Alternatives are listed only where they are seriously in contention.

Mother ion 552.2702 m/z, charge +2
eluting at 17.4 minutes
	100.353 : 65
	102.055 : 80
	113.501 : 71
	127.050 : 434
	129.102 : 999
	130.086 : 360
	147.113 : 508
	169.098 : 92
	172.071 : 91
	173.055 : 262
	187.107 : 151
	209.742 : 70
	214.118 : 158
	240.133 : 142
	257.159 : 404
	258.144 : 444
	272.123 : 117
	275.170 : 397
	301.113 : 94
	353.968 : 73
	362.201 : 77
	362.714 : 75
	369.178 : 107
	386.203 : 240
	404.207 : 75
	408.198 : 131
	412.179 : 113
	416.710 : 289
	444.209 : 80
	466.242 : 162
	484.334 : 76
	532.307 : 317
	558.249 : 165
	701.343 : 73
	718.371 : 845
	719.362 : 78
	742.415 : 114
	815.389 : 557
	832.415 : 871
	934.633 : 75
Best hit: GDVNGEKEQK (confidence 99%)
Mods: none
Precursor mass error: +0.3 ppm
Share of listed intensity explained: 79%
Precursor neutral mass: 1102.526 Da
Residues whose order the peaks leave open: G1-D2, G5-E6
Annotated peaks:
* 102.06 = immonium E
* 129.10 = y1-18
* 130.09 = y1-17
* 147.11 = y1
* 172.07 = int(NG)
* 173.06 = b2
* 214.12 = int(VN)
* 257.16 = y2-18
* 258.14 = y2-17
* 272.12 = b3
* 275.17 = y2
* 301.11 = int(NGE)
* 386.20 = y3-18
* 404.21 = y3
* 408.20 = y7-17(2+)
* 416.71 = y7(2+)
* 444.21 = int(GEKE)
* 466.24 = y8(2+)
* 532.31 = y4
* 701.34 = y6-17
* 718.37 = y6
* 815.39 = y7-17
* 832.42 = y7

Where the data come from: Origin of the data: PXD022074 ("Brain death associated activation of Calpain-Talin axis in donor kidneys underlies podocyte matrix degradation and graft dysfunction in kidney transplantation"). The sample analysed here came from Homo sapiens. Conditions of this sample: run type: fraction series; material: kidney cortex biopsy, pooled; fraction: gel slice 19. The proteins were cleaved with trypsin. The instrument was Q Exactive HF.